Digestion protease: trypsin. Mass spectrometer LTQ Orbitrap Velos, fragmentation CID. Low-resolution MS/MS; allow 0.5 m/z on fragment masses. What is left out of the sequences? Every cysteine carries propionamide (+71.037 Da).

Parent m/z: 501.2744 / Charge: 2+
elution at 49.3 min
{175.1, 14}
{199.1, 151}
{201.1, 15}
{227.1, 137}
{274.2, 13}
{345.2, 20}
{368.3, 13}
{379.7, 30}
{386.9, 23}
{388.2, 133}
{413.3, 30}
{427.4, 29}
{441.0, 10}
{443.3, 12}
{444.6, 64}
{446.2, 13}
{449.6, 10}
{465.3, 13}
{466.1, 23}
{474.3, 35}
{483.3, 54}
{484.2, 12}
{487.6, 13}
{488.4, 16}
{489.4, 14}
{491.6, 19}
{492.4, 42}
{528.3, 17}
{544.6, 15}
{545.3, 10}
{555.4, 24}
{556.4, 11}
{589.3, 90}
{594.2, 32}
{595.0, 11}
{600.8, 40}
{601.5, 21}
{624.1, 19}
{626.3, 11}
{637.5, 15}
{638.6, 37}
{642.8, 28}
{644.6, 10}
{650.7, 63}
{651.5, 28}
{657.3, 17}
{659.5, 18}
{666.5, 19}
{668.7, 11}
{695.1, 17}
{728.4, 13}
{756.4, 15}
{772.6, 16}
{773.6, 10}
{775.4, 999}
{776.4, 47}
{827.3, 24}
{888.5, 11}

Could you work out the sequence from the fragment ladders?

Precursor neutral mass is 1000.534 Da (m/z 501.2744, charge state 2+).

The y-ion series, read from the C-terminus, with a start of 19.018 (water plus a proton):
y 345.2: +326.2 = perhaps Y + Y
y 474.3: +129.1 = E
y 589.3: +115.0 = D
y 775.4: +186.1 = W
Step from the last y ion to MH+: 226.1 = a gap, perhaps E + P, or L/I + L/I

b series (read from the N-terminus; start 1.007, a proton):
b2 227.1: +226.1 = a gap, perhaps E + P, or L/I + L/I
b3 413.3: +186.2 = W
b 827.3: +414.0 = a gap (residues unknown)
End of the b ladder to MH+ - H2O: 156.2 = R

Given the precursor mass, the b ion at 827.3 and the y ion at 345.2 break bonds that are 170.0 apart: a gap, perhaps A + V, or G + L/I

Partial sequence: [gap 226.1]WDE[gap 170.0]R.

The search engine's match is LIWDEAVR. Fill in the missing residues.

226.1: LI, 226.168 by calculation
170.0: AV, 170.106 by calculation
Its calculated mass is 1000.534 Da, and the precursor gives 1000.534.

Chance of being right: 0.99
Fragment annotation: 199.1 a2 | 227.1 b2 | 345.2 y3 | 388.2 y6^2+ | 413.3 b3 | 444.6 y7^2+ | 474.3 y4 | 492.4 p-H2O^2+ | 589.3 y5 | 775.4 y6 | 776.4 y6 13C | 827.3 b7